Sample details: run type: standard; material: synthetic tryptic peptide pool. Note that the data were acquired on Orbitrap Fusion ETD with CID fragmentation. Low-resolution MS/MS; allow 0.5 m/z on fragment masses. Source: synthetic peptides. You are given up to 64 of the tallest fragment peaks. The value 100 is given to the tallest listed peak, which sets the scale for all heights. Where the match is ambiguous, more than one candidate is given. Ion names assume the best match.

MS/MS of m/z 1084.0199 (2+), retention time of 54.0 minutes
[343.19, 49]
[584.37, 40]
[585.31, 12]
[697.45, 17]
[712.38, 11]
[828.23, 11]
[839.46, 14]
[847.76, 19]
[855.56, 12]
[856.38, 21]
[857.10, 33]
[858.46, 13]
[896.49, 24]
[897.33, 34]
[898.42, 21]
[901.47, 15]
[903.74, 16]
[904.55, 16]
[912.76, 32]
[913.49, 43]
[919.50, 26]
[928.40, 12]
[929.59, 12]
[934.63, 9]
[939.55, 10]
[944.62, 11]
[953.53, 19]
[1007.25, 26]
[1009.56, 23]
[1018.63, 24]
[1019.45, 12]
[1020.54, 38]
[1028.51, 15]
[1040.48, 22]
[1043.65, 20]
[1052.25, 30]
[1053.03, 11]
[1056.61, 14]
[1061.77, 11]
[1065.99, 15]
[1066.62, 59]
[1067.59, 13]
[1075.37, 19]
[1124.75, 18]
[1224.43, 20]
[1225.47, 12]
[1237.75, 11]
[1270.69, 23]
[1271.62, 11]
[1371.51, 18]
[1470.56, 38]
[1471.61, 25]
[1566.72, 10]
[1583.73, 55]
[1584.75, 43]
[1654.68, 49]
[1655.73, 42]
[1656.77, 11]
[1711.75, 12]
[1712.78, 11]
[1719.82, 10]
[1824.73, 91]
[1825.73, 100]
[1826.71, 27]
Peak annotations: 343.19 (y3+ +PNL); 584.37 (y6+ +AGL); 697.45 (y7+ +L); 1270.69 (y12+); 934.63 (y18++); 1040.48 (y20++ +PD); 897.33 (b9+); 1224.43 (b12+ +PTE); 1371.51 (b13+ +F); 1470.56 (b14+ +V); 1583.73 (b15+ +L); 1654.68 (b16+ +A); 1711.75 (b17+ +G); 856.38 (b17++); 1824.73 (b18+ +L); 1018.63 (b20++ +PN); 1566.72 (b15-NH3+); 585.31 (y6+ M+1); 898.42 (b9+ M+1); 1225.47 (b12+ M+1); 1271.62 (y12+ M+1); 1471.61 (b14+ M+1); 1584.75 (b15+ M+1); 1655.73 (b16+ M+1); 1712.78 (b17+ M+1); 1825.73 (b18+ M+1)
Possible sequences:
1) SPDGNHSSDPTEFVLAGLPNL, confident
Chemical formula: C94H143N25O34; Calculated monoisotopic mass: 2166.0229 Da; Backbone bonds with an ion: 11 of 20; Observed mass: 2166.025 Da